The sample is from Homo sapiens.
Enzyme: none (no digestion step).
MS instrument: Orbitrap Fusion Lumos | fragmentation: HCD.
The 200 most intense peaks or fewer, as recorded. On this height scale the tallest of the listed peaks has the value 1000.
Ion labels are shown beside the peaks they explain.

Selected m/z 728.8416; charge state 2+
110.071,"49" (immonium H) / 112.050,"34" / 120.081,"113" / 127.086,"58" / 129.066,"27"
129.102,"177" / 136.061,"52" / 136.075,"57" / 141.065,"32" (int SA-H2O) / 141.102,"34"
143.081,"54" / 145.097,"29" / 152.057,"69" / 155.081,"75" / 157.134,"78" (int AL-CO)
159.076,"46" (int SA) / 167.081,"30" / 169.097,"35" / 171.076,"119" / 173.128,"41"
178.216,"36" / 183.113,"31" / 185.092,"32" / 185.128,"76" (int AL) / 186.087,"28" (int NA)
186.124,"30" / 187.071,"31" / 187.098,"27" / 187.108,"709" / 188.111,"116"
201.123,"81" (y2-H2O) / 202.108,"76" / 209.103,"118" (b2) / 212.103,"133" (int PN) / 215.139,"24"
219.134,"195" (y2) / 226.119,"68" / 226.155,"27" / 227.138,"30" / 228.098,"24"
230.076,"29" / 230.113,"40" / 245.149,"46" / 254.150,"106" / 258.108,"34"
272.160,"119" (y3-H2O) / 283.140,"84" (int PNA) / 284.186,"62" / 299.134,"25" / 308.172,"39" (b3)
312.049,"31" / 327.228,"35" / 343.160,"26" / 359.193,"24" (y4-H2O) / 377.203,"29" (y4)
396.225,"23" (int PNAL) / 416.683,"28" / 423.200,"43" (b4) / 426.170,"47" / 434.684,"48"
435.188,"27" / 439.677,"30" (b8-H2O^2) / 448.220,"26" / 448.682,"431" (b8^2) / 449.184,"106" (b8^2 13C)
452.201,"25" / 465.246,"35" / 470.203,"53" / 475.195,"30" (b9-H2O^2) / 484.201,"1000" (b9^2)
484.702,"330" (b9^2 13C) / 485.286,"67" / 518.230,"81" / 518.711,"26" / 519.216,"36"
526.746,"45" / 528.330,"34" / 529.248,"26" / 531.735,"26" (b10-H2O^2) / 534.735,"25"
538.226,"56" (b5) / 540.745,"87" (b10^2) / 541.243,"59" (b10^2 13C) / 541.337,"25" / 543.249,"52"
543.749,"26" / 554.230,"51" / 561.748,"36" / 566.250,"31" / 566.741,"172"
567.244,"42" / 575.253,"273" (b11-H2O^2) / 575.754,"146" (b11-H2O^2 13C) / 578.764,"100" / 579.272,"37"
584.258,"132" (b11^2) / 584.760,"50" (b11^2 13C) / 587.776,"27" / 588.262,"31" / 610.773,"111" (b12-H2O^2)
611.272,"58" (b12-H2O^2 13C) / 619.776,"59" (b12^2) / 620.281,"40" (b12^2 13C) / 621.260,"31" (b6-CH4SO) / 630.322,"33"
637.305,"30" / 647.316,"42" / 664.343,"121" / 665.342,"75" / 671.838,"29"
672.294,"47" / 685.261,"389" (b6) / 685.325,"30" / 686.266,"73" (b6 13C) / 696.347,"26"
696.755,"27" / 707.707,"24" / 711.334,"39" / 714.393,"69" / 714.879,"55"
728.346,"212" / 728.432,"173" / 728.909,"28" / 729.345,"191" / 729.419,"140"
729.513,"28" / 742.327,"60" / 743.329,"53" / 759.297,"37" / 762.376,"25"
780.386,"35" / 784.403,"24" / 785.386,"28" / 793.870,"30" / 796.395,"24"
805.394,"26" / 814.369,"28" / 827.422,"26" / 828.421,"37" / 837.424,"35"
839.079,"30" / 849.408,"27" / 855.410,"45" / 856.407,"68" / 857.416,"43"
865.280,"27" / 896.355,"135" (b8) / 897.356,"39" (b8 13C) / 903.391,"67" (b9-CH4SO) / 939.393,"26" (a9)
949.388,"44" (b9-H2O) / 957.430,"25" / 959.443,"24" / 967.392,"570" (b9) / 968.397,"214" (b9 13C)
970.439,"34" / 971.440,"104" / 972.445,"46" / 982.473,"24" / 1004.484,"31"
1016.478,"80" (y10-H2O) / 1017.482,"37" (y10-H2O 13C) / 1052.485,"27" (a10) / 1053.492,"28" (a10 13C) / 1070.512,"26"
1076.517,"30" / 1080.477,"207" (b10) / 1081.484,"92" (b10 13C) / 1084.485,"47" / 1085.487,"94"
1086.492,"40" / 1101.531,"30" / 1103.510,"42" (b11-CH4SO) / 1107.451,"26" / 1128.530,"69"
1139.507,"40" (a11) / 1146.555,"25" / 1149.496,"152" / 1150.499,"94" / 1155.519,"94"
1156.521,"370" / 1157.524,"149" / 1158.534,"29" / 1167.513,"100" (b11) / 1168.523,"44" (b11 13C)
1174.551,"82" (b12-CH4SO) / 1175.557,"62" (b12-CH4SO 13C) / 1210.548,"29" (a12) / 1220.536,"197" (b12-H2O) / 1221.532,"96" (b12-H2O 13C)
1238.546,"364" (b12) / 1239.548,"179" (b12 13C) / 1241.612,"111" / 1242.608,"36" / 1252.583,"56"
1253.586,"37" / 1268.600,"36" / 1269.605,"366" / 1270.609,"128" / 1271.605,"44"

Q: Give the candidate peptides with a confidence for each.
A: AHVDDM[Oxidation]PNALSALS
Assignment confidence: confident
Competing matches: none